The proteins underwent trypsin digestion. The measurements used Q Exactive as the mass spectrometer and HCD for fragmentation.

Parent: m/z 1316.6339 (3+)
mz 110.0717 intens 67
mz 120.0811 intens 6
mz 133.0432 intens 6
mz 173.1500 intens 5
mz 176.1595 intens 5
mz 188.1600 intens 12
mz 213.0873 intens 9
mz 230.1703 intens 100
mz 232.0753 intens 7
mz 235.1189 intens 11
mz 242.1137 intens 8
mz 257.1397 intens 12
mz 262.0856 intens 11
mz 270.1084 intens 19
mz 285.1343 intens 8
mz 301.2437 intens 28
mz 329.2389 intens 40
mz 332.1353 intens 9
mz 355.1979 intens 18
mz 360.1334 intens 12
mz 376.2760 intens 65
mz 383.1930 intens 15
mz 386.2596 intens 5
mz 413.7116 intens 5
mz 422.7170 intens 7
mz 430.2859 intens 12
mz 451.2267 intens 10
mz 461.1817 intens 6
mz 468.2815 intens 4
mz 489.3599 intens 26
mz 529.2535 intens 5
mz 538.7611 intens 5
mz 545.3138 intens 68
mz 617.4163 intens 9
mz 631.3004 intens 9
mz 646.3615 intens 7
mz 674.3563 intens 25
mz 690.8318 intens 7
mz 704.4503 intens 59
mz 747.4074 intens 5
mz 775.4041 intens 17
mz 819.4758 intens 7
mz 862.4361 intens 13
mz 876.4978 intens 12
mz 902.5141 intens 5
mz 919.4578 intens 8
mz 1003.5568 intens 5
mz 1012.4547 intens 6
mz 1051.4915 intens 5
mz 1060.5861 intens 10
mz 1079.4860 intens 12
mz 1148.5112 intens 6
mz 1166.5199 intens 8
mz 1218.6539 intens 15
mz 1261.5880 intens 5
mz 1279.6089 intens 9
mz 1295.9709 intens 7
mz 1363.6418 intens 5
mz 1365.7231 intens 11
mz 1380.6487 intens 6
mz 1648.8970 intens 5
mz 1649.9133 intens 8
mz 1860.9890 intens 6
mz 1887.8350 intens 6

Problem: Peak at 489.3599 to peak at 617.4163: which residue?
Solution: The two peaks differ by 128.0564; this matches glutamine (Q), residue mass 128.0586.

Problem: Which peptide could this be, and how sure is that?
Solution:
  [TMT6plex]-VTDETSGC[Carbamidomethyl]SLTC[Carbamidomethyl]AQFHPDGLIFGTGTM[Oxidation]DSQIK[TMT6plex]	very high, 99%

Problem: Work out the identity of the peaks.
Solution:
- 376.2760: y1
- 489.3599: y2
- 617.4163: y3
- 704.4503: y4
- 819.4758: y5
- 329.2389: b1
- 430.2859: b2
- 545.3138: b3
- 674.3563: b4
- 775.4041: b5
- 862.4361: b6
- 919.4578: b7
- 1079.4860: b8
- 1166.5199: b9
- 1279.6089: b10
- 1380.6487: b11
- 1012.4547: b16 2+
- 902.5141: y6-CH4SO
- 1003.5568: y7-CH4SO
- 1060.5861: y8-CH4SO
- 1218.6539: y10-CH4SO
- 1365.7231: y11-CH4SO
- 1860.9890: y16-CH4SO
- 1148.5112: b9-H2O
- 1261.5880: b10-H2O
- 301.2437: a1
- 646.3615: a4
- 747.4074: a5
- 1051.4915: a8
- 213.0873: internal-PD
- 232.0753: internal-C[Carbamidomethyl]A
- 235.1189: internal-HP
- 257.1397: internal-FH-CO
- 262.0856: internal-TC[Carbamidomethyl]
- 270.1084: internal-PDG
- 285.1343: internal-FH
- 360.1334: internal-C[Carbamidomethyl]AQ
- 383.1930: internal-PDGL
- 461.1817: internal-TC[Carbamidomethyl]AQ
- 110.0717: Imm-H
- 120.0811: Imm-F
- 133.0432: Imm-C(cam)
- 230.1703: intact tag

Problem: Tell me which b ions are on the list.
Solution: b1, b2, b3, b4, b5, b6, b7, b8, b9, b10, b11 and b16.

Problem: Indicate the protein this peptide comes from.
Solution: Pre-mRNA-processing factor 19 (Prpf19, Q99KP6), residues 344 to 375.

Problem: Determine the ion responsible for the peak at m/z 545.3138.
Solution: m/z 545.3138 is due to b3, that is, the first 3 residues (VTD), charge 1+.

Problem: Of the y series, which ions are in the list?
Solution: y1, y2, y3, y4 and y5.